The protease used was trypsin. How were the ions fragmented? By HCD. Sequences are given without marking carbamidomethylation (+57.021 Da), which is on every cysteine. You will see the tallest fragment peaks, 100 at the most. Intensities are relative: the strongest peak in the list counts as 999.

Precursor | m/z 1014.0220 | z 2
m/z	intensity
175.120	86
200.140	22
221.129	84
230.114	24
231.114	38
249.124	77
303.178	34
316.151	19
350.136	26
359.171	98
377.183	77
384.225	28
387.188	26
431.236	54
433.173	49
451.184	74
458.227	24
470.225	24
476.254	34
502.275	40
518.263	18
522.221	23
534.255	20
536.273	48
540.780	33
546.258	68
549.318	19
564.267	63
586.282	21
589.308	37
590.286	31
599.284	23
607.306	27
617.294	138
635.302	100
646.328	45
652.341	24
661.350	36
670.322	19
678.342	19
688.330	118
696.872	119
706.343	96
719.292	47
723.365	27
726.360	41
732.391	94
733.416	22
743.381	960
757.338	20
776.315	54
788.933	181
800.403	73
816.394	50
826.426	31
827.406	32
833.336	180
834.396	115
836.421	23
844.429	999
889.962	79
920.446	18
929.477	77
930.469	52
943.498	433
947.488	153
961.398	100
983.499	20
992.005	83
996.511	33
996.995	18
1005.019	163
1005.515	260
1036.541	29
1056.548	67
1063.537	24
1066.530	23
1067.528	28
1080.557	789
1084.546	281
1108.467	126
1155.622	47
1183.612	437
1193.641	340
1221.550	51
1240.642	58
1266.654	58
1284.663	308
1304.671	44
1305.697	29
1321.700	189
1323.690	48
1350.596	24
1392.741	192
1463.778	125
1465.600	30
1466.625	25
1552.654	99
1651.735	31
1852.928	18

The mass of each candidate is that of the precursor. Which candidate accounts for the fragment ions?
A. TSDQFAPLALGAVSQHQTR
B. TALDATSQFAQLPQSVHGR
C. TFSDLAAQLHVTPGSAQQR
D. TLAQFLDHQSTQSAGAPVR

Final answer: C, TFSDLAAQLHVTPGSAQQR.

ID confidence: 0.99
Peak annotations:
m/z 844.429: y8
m/z 743.381: y7
m/z 1080.557: y10
m/z 1183.612: b11
m/z 943.498: y9
m/z 1193.641: y11
m/z 1284.663: b12
m/z 1084.546: b10
m/z 1005.515: p-NH3++
m/z 1392.741: y13
m/z 1321.700: y12
m/z 788.933: y15++
m/z 1005.019: p-H2O++
m/z 947.488: b9
m/z 617.294: b6-H2O
m/z 1463.778: y14
m/z 696.872: y13++
m/z 688.330: b7-H2O
m/z 834.396: b8
m/z 635.302: b6
m/z 706.343: b7
m/z 732.391: y14++
m/z 175.120: y1
m/z 221.129: a2
m/z 889.962: y17++
m/z 929.477: b9-H2O
m/z 249.124: b2
m/z 451.184: b4
m/z 546.258: b5-H2O
m/z 1056.548: a10
m/z 564.267: b5
m/z 1266.654: b12-H2O
m/z 431.236: y3
m/z 816.394: b8-H2O
m/z 433.173: b4-H2O
m/z 536.273: a5
m/z 1155.622: a11
m/z 646.328: y6
m/z 1304.671: y12-NH3
m/z 726.360: y7-NH3
m/z 502.275: y4
m/z 231.114: b2-H2O
m/z 589.308: y5
m/z 661.350: y12++
m/z 303.178: y2
m/z 540.780: y10++
m/z 827.406: y8-NH3
m/z 826.426: y8-H2O
m/z 1067.528: b10-NH3
m/z 384.225: internal-LAAQ
m/z 607.306: a6
m/z 350.136: internal-FSD
m/z 387.188: internal-SDLA
m/z 1063.537: y10-NH3
m/z 1066.530: b10-H2O
m/z 316.151: internal-SDL
m/z 1852.928: b18